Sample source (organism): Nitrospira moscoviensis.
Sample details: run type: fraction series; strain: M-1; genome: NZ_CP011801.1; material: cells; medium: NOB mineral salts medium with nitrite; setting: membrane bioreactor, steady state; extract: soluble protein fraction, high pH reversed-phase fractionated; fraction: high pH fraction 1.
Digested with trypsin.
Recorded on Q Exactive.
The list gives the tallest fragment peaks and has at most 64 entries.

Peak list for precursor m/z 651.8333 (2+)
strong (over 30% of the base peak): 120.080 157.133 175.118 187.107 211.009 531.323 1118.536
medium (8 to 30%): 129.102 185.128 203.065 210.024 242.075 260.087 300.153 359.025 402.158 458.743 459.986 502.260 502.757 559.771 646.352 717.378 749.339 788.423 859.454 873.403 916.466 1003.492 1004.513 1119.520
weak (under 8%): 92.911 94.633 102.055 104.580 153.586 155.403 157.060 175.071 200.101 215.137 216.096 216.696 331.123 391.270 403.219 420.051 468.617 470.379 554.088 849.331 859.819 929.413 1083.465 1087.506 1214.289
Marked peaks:
mz,ion
157.133,a2+
175.071,int DS-CO
175.118,y1+
185.128,b2+
200.101,int GAA
203.065,int DS
216.096,int SGA
242.075,int DSG-H2O
260.087,int DSG
300.153,b3+
331.123,int DSGA
458.743,y9++
502.260,y10++
502.757,y10++ M+1
531.323,y4+
559.771,y11++
646.352,y5+
717.378,y6+
788.423,y7+
859.454,y8+
1118.536,y11+
Best candidate: AIDSGAAADKLDR, 0.99
Intensity explained: 50%
Backbone bonds with an ion: 9 of 12
Protein: Anthranilate phosphoribosyltransferase (trpD, A0A0K2GCM4)
Protein positions: 318-330
Order not fixed by the main ion series: A1-I2, K10-D12